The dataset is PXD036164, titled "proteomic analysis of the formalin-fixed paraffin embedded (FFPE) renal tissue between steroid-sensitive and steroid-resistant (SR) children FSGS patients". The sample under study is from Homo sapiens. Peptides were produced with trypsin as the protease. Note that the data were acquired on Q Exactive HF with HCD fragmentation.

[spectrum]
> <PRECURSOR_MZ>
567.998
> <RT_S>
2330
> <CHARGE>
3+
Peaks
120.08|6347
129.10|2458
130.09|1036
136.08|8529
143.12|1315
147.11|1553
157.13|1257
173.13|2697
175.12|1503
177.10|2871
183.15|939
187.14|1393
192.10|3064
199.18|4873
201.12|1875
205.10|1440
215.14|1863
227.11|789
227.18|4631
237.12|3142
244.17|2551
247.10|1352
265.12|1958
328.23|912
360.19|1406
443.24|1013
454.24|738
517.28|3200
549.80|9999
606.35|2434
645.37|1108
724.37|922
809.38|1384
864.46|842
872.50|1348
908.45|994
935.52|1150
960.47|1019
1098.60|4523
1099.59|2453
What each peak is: none made
Call: no peptide assigned